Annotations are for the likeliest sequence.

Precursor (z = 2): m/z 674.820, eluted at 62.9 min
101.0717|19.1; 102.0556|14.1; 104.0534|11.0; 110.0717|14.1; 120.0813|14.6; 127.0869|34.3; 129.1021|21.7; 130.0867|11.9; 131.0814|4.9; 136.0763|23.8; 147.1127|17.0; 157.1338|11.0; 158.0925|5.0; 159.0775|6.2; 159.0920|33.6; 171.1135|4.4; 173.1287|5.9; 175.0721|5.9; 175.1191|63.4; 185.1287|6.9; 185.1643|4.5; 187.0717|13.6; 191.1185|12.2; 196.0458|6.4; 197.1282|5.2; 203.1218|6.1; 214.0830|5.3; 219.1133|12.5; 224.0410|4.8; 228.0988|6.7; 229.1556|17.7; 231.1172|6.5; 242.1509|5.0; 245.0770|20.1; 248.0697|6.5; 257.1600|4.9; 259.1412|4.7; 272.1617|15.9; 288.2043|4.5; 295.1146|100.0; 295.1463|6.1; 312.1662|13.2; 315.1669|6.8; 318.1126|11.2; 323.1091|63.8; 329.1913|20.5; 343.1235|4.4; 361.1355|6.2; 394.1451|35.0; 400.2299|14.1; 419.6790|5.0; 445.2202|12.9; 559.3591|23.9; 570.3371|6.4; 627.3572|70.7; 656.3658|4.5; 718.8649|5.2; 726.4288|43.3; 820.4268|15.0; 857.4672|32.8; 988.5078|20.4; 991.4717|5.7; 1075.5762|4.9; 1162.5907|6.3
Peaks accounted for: 175.1191 -> y1 +R, 329.1913 -> y3 +PG, 400.2299 -> y4 +A, 570.3371 -> y6 +GL, 627.3572 -> y7 +G, 726.4288 -> y8 +V, 857.4672 -> y9 +M, 988.5078 -> y10 +M, 175.0721 -> b2 +SS, 361.1355 -> b4 +GE, 158.0925 -> y1-NH3, 312.1662 -> y3-NH3, 214.0830 -> b3-H2O, 343.1235 -> b4-H2O, 242.1509 -> GLA internal, 318.1126 -> GEM internal, 102.0556 -> imm. E, 104.0534 -> imm. M
Suggested sequence: SSGEMMVGGLAPGR, high, 99%
Chemical formula: C54H93N17O19S2; Theoretical neutral mass: 1347.6275 Da; Share of listed intensity explained: 34%; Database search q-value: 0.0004; From protein: Glial fibrillary acidic protein (GFAP, P14136); Residues: 16-29; Taxon: Homo sapiens; Observed mass: 1347.625 Da

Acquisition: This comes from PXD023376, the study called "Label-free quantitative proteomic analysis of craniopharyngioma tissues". The sample originates from Homo sapiens. Sample details: material: tumor tissue; clinical group: adamantinomatous craniopharyngioma. Digestion: trypsin. The instrument in this experiment was Q Exactive Plus; ions were fragmented by HCD.